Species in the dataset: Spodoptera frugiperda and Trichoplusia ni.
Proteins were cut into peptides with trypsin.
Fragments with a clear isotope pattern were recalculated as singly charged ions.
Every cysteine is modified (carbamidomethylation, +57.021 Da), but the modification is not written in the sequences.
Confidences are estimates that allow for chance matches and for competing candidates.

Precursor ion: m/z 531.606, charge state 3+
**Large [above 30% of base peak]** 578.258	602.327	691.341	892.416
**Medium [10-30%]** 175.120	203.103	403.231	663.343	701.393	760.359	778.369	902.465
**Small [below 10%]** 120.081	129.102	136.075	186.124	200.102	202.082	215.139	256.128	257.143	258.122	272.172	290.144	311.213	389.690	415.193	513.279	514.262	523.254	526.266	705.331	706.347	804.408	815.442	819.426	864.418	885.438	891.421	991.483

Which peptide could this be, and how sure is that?
REEYISNVAQIDR
Reliability: almost certain, 99%
Other candidates: none

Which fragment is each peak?
175.120 (y1), 290.144 (y2), 403.231 (y3), 602.327 (y5), 701.393 (y6), 815.442 (y7), 902.465 (y8), 415.193 (b3), 578.258 (b4), 691.341 (b5), 778.369 (b6), 389.690 (b6 2+), 892.416 (b7), 991.483 (b8), 513.279 (y4-H2O), 514.262 (y4-NH3), 257.143 (y4-H2O 2+), 885.438 (y8-NH3), 760.359 (b6-H2O), 523.254 (b9-NH3 2+), 663.343 (a5), 864.418 (a7), 200.102 (int(AQ)), 202.082 (int(SN)), 136.075 (imm. Y)